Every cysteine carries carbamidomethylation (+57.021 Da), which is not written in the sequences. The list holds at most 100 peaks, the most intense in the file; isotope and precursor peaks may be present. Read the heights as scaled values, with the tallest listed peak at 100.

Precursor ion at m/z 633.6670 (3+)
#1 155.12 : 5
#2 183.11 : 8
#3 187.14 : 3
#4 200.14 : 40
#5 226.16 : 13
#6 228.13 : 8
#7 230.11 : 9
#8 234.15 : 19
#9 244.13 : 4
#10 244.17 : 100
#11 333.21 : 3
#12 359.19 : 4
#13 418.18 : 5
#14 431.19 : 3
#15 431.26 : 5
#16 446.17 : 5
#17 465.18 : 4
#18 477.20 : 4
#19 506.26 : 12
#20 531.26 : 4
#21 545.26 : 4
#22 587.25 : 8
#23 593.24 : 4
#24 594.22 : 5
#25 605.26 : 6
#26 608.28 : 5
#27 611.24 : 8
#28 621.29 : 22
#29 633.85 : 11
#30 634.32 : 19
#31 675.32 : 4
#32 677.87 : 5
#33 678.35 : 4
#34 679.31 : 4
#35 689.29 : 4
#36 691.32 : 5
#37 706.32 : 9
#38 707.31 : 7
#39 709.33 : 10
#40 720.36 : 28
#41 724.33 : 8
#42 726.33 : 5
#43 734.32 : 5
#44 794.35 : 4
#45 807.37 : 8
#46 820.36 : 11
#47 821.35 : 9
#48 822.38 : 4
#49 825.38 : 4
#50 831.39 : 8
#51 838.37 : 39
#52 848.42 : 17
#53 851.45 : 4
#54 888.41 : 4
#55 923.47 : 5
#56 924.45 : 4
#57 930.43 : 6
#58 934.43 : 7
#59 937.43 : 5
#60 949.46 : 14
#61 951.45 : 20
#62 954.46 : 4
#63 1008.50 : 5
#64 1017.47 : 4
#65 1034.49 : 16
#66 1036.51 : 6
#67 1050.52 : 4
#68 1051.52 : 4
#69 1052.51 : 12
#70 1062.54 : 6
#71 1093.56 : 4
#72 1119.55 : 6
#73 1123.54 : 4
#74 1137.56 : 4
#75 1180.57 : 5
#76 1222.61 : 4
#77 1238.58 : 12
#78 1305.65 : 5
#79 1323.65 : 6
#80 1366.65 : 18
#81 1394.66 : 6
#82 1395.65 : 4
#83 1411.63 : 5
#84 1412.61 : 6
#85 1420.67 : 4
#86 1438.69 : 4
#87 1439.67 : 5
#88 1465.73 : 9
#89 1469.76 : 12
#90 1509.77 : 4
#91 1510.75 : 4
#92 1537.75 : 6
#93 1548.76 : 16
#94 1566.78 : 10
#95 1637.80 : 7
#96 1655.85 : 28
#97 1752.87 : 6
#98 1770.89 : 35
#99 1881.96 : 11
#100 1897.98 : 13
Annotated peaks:
234.15 → y2 +SK
333.21 → y3 +V
677.87 → y11++
1469.76 → y12 +D
1655.85 → y14 +SV
1770.89 → y15 +D
244.13 → b2 +KD
545.26 → b5 +SVD
1366.65 → b11
1465.73 → b12 +V
1566.78 → b13 +T
1752.87 → b15 +VS
675.32 → b11-NH3++
1548.76 → b13-H2O
First choice: KDSVDYLRPYEVTVSK
Assignment confidence: very high, 99%
Molecular formula: C85H135N21O28
Explained intensity: 18%
Cleavages seen: 9 of 15
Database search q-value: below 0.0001
Neutral mass: 1897.979 Da
Further peaks fit a co-eluting peptide: NIQDHTEITQVDFDPK [z=3] - b2 228.13, y2 244.17, y3 359.19, y4 506.26, b5 608.28, y5 621.29, b6 709.33, y6 720.36, b7 838.37, y7 848.42, y8 949.46, b8 951.45, y9 1062.54, b12 1394.66

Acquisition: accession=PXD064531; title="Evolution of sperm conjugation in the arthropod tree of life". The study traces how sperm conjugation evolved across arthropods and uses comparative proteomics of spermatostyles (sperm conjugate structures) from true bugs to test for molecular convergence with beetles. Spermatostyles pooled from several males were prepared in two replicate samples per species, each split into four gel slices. The digest was prepared with trypsin. Acquisition was done on Orbitrap Fusion Lumos.